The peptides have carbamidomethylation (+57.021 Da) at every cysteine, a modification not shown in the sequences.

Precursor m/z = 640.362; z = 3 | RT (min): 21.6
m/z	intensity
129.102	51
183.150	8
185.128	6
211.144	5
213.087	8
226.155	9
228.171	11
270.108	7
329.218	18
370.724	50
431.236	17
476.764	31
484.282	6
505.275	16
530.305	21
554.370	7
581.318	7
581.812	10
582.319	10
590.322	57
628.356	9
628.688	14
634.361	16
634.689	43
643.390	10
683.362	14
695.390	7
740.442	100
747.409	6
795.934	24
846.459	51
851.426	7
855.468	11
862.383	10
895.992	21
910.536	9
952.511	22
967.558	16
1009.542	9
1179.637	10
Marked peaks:
ion	m/z
y6	740.442
b12^2	590.322
y16^2	846.459
y6^2	370.724
parent-NH3^3	634.689
y8^2	476.764
y15^2	795.934
y17^2	895.992
y4	530.305
b3	329.218
y3	431.236
y9^2	505.275
b10	967.558
parent-H2O^3	634.361
y13^2	683.362
y7	855.468
b2	228.171
b12	1179.637
y5	643.390
b12-NH3^2	581.812
b12-NH3^2 13C	582.319
b9	910.536
y9	1009.542
int PK	226.155
int PD	213.087
b14^2	695.390
int GPD	270.108
b12-H2O^2	581.318
b5	554.370
y14^2	747.409
b10^2	484.282
b2-NH3	211.144
Ranked matches:
1. KVTPKPASTGPDPLVQQR (near certain, 99%)
PTMs: none | Chemical formula: C84H143N25O26 | Theoretical neutral mass: 1918.0636 Da | Matched intensity: 83% | Bond coverage: 12 of 17

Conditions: The sample: run type: standard. Tandem mass spectra were obtained by HCD. Sample: chemically synthesised peptides.